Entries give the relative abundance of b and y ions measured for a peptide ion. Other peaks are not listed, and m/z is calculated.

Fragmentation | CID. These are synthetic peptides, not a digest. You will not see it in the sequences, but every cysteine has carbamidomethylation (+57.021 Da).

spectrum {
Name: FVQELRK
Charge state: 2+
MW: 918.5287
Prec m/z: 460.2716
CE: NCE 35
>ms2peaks
147.113 30 "y1"
247.144 270 "b2"
303.214 50 "y2"
337.203 290 "y5(2+)"
375.203 100 "b3"
386.737 160 "y6(2+)"
387.219 120 "b6(2+)"
416.298 220 "y3"
504.245 50 "b4"
545.341 360 "y4"
673.399 1000 "y5"
772.468 30 "y6"
773.430 140 "b6"
}

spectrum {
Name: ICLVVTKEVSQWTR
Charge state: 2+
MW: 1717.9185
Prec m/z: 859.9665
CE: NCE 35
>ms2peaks
274.122 160 "b2"
276.167 30 "y2"
387.206 270 "b3"
462.246 90 "y3"
472.268 110 "b8(2+)"
486.274 190 "b4"
517.275 30 "y8(2+)"
565.318 20 "b10(2+)"
567.799 30 "y9(2+)"
585.343 110 "b5"
590.305 160 "y4"
617.333 120 "y10(2+)"
666.867 210 "y11(2+)"
677.337 360 "y5"
686.391 70 "b6"
722.387 20 "b12(2+)"
723.409 230 "y12(2+)"
772.911 30 "b13(2+)"
776.405 340 "y6"
803.424 340 "y13(2+)"
814.486 220 "b7"
905.448 800 "y7"
943.528 140 "b8"
1033.542 500 "y8"
1042.597 200 "b9"
1129.629 60 "b10"
1134.590 1000 "y9"
1233.659 770 "y10"
1257.687 50 "b11"
1332.727 210 "y11"
1443.766 40 "b12"
1445.811 120 "y12"
1544.814 70 "b13"
}

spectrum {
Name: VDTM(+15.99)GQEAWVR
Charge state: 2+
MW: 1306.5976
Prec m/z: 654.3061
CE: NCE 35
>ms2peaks
215.103 25 "b2"
274.187 250 "y2"
316.150 50 "b3"
423.217 25 "y7(2+)"
460.267 438 "y3"
463.186 88 "b4"
496.735 88 "y8(2+)"
520.207 25 "b5"
531.304 350 "y4"
547.258 1000 "y9(2+)"
604.772 175 "y10(2+)"
648.266 25 "b6"
660.346 175 "y5"
777.308 100 "b7"
788.405 100 "y6"
845.426 475 "y7"
848.345 150 "b8"
992.462 100 "y8"
1034.425 112 "b9"
1093.510 50 "y9"
1133.493 125 "b10"
1208.536 12 "y10"
}

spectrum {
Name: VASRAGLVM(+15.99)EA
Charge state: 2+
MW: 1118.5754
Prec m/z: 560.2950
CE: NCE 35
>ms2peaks
171.113 24 "b2"
219.098 48 "y2"
328.198 24 "b7(2+)"
366.133 345 "y3"
414.246 179 "b4"
431.726 48 "y8(2+)"
451.250 214 "b9(2+)"
465.201 214 "y4"
475.242 131 "y9(2+)"
485.283 119 "b5"
510.761 107 "y10(2+)"
515.771 1000 "b10(2+)"
542.305 690 "b6"
578.285 48 "y5"
635.307 60 "y6"
655.389 333 "b7"
706.344 60 "y7"
754.457 655 "b8"
862.445 36 "y8"
901.492 322 "b9"
949.477 155 "y9"
1020.514 24 "y10"
}

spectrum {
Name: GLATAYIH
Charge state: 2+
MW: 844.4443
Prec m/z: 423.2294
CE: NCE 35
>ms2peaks
156.077 10 "y1"
171.113 110 "b2"
242.150 60 "b3"
269.161 10 "y2"
302.658 10 "y5(2+)"
338.177 70 "y6(2+)"
343.198 70 "b4"
394.719 30 "y7(2+)"
414.235 1000 "b5"
432.224 80 "y3"
503.261 100 "y4"
577.298 20 "b6"
604.309 150 "y5"
675.346 260 "y6"
}

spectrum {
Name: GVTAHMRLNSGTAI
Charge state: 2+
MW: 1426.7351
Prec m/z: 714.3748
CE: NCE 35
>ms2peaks
258.145 20 "b3"
448.240 30 "y5"
466.241 70 "b5"
490.758 20 "b9(2+)"
534.274 100 "b10(2+)"
550.287 170 "y10(2+)"
562.283 50 "y6"
562.785 90 "b11(2+)"
585.806 40 "y11(2+)"
597.281 100 "b6"
613.309 520 "b12(2+)"
636.330 180 "y12(2+)"
648.828 1000 "b13(2+)"
675.367 50 "y7"
753.382 60 "b7"
831.468 110 "y8"
866.466 100 "b8"
962.509 210 "y9"
980.509 110 "b9"
1067.542 20 "b10"
1099.568 120 "y10"
1124.563 20 "b11"
1170.605 20 "y11"
}

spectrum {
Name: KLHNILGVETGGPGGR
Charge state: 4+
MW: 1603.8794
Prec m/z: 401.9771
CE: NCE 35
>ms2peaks
175.119 33 "y1"
193.611 1000 "y4(2+)"
222.122 344 "y5(2+)"
232.140 49 "y2"
250.632 131 "y6(2+)"
289.162 410 "y3"
301.156 213 "y7(2+)"
303.690 180 "b5(2+)"
335.534 33 "b9(3+)"
360.232 164 "b6(2+)"
365.678 16 "y8(2+)"
369.217 164 "b10(3+)"
379.245 49 "b3"
386.215 820 "y4"
388.224 229 "b11(3+)"
388.742 82 "b7(2+)"
407.231 115 "b12(3+)"
438.277 197 "b8(2+)"
439.582 33 "b13(3+)"
443.236 246 "y5"
458.589 66 "b14(3+)"
493.288 33 "b4"
500.258 197 "y6"
502.798 541 "b9(2+)"
553.322 213 "b10(2+)"
581.833 443 "b11(2+)"
601.305 606 "y7"
606.372 16 "b5"
610.343 951 "b12(2+)"
}